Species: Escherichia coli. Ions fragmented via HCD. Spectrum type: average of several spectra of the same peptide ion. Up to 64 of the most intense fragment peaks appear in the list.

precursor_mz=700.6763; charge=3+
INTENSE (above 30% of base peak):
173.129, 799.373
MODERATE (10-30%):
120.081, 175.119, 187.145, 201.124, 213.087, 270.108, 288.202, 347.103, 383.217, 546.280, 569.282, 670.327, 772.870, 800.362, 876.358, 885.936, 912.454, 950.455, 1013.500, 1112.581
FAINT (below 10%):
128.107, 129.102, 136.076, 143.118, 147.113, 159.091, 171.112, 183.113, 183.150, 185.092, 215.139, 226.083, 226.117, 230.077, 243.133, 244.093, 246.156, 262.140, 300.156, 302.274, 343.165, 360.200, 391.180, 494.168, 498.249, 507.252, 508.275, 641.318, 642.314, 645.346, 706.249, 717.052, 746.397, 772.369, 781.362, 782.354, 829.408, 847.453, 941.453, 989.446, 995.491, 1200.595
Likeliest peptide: SIENLFDRDYTTVWGQR, 0.99
Intensity explained: 44%
Peak identities: y1 175.119 | y3 360.200 | y4 546.280 | y5 645.346 | y6 746.397 | y10^2 641.318 | y12^2 772.369 | y14^2 885.936 | y15^2 950.455 | b2 201.124 | y15-18^2 941.453 | b2-18 183.113 | a2 173.129 | int IE-28 215.139 | int EN-18 226.083 | int IE 243.133 | int EN 244.093 | imm. F 120.081 | imm. Y 136.076 | imm. W 159.091 | y12^2 13C 772.870